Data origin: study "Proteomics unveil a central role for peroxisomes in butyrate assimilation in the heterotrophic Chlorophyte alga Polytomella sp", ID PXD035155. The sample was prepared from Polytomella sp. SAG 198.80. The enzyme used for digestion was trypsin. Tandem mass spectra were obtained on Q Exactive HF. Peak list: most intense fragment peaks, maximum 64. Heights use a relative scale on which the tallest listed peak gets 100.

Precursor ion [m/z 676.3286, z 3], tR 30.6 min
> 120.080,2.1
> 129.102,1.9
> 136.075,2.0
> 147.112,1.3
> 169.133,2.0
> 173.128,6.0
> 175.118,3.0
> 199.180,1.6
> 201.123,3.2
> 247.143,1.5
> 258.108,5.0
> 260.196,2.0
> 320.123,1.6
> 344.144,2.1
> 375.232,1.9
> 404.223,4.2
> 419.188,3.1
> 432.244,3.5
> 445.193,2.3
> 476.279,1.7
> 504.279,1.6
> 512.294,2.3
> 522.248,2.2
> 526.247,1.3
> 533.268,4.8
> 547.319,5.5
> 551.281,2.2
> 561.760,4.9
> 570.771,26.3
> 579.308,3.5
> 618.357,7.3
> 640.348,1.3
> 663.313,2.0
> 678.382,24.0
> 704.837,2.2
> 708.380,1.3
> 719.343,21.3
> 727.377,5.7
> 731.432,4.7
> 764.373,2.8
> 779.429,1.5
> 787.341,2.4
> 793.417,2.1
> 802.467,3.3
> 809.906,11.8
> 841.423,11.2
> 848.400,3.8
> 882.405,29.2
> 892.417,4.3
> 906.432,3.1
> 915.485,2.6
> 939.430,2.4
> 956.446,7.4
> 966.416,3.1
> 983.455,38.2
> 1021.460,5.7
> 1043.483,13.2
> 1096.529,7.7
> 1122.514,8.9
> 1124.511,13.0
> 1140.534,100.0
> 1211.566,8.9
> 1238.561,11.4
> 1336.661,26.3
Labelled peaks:
mz,ion
120.08,Imm-F
173.13,a2
175.12,y1
201.12,b2
247.14,VF internal
344.14,EDV internal
375.23,y3
445.19,b4
512.29,y4
522.25,y9++
526.25,b5-H2O
561.76,y10-H2O++
570.77,y10++
640.35,y5
727.38,y6
841.42,y7
939.43,y8-NH3
956.45,y8
1043.48,y9
1122.51,y10-H2O
1140.53,y10
1336.66,y12
Rank 1: SIEDVFPVPSDNSQHSIR [99%]
Formula: C87H135N25O31
Matched intensity: 47%
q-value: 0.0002
Measured neutral mass: 2025.964 Da
Residues whose order the peaks leave open: S1-I2, E3-D4, V5-F6, P7-V8, S16-I17